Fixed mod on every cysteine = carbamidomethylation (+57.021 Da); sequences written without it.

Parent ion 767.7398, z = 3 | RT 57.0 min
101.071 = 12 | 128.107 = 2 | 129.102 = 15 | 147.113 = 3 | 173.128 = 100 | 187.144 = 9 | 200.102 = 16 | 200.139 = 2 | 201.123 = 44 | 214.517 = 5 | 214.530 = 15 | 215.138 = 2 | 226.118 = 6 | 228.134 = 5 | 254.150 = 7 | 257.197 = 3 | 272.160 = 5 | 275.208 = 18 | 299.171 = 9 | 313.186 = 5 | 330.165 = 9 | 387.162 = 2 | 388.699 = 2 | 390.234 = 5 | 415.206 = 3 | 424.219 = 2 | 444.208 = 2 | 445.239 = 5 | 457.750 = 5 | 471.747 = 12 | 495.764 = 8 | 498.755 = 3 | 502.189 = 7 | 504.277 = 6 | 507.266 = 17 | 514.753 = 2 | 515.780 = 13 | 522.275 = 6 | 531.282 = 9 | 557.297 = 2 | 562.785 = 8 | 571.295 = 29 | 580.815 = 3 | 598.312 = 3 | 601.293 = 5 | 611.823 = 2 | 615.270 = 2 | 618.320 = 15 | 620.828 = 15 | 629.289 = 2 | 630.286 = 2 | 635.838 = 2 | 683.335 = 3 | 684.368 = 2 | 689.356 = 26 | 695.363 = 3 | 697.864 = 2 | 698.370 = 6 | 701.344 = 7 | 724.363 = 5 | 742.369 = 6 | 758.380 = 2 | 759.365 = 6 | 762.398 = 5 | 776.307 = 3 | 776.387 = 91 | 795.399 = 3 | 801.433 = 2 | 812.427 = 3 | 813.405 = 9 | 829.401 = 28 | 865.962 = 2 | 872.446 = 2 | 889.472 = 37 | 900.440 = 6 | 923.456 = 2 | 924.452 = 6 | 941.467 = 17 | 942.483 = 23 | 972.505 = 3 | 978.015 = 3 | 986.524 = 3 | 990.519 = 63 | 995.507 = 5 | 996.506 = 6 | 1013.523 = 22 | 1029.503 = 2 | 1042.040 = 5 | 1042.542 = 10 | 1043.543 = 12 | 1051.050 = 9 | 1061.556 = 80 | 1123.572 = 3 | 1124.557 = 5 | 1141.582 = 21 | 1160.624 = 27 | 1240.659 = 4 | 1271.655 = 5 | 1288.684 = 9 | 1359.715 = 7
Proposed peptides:
1. TVENKEQIAQVATISANNDKK - 0.99
Mods: none
Chemical formula: C96H165N29O36
Precursor mass error: +0.2 ppm
Intensity explained: 86%
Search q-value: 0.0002
Precursor neutral mass: 2300.198 Da
Order taken from the database: T1-V2, K5-E6
Identified fragments:
* 101.07 = imm(Q)
* 129.10 = y1-H2O
* 147.11 = y1
* 173.13 = a2
* 187.14 = internal TI-CO
* 200.10 = internal AQ
* 200.14 = internal QV-CO
* 201.12 = b2
* 215.14 = internal TI
* 228.13 = internal QV
* 254.15 = internal VAT-H2O
* 257.20 = y2-H2O
* 272.16 = internal VAT
* 275.21 = y2
* 299.17 = internal AQV
* 313.19 = internal QIA
* 330.17 = b3
* 387.16 = internal SANN
* 388.70 = y7++
* 390.23 = y3
* 415.21 = b7++
* 444.21 = b4
* 445.24 = y8++
* 471.75 = b8++
* 495.76 = y9++
* 498.76 = b9-NH3++
* 504.28 = y4
* 507.27 = b9++
* 522.28 = y10-H2O++
* 531.28 = y10++
* 562.79 = b10-NH3++
* 571.30 = b10++
* 580.82 = y11++
* 601.29 = y5-NH3
* 611.82 = b11-H2O++
* 618.32 = y5
* 620.83 = b11++
* 635.84 = y12-H2O++
* 683.34 = b6-H2O
* 689.36 = y6
* 697.86 = b13-H2O++
* 701.34 = b6
* 758.38 = y7-H2O
* 759.37 = y7-NH3
* 776.39 = y7
* 829.40 = b7
* 872.45 = y8-NH3
* 889.47 = y8
* 942.48 = b8
* 972.51 = y9-H2O
* 978.02 = y18-NH3++
* 986.52 = y18++
* 990.52 = y9
* 995.51 = b9-H2O
* 996.51 = b9-NH3
* 1013.52 = b9
* 1042.04 = y19-H2O++
* 1042.54 = y19-H2O++ iso1
* 1043.54 = y10-H2O
* 1051.05 = y19++
* 1061.56 = y10
* 1123.57 = b10-H2O
* 1124.56 = b10-NH3
* 1141.58 = b10
* 1160.62 = y11
* 1240.66 = b11
* 1271.66 = y12-NH3
* 1288.68 = y12
* 1359.72 = y13

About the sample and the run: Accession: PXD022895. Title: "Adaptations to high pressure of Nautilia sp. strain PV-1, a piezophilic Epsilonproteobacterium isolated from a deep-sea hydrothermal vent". Biological source: Nautilia sp. PV-1. Conditions of this sample: strain: PV-1; material: cells; genome: NZ_CP026530. Proteins were digested with trypsin. Mass spectrometer used: Q Exactive HF.